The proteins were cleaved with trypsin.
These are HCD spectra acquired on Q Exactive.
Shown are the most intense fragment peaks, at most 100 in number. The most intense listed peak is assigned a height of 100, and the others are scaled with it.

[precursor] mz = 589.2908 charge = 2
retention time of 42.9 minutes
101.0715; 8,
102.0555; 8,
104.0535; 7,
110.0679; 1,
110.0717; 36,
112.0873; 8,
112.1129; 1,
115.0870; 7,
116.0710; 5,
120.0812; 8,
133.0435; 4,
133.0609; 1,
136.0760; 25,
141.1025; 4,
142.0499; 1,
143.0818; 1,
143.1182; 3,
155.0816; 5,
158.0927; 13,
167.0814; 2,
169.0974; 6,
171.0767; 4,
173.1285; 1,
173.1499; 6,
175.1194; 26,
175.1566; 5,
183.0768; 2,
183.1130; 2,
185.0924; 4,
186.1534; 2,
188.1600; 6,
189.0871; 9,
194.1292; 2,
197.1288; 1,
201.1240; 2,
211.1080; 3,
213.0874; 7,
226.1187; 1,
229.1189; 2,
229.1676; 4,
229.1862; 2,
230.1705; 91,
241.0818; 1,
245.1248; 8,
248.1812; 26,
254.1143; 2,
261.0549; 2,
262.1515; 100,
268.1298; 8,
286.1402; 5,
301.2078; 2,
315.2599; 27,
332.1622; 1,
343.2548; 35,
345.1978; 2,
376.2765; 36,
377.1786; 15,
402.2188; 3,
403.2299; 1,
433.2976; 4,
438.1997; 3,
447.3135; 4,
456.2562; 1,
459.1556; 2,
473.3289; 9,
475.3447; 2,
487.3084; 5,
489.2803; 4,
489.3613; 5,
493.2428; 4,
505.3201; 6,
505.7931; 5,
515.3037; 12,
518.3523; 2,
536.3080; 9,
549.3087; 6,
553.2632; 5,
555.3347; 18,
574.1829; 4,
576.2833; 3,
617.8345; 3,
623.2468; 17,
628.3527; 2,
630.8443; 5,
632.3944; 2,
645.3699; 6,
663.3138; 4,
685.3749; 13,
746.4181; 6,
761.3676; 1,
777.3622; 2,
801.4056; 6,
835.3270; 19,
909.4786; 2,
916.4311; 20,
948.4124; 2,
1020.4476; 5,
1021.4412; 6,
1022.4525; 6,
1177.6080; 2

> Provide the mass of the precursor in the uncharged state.
M = (m/z − 1.00728) × 2 = 1176.567 Da.

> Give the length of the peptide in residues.
A total of 8 residues.

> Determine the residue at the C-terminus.
Arginine, symbol R.

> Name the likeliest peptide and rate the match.
[TMT6plex]-LPDMDDSR [90%]

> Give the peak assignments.
y1 at 175.1194, y2 at 262.1515, y3 at 377.1786, y5 at 623.2468, y7 at 835.3270, b1 at 343.2548, b3 at 555.3347, b5 at 801.4056, b6 at 916.4311, y1-NH3 at 158.0927, y2-NH3 at 245.1248, a1 at 315.2599, internal-PDMD at 459.1556, internal-PDMDD at 574.1829, imm M at 104.0535, imm R-NH3 at 112.0873, cleaved tag at 230.1705

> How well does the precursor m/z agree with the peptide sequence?
The m/z should be 589.2897 in theory, so the error is +1.9 ppm.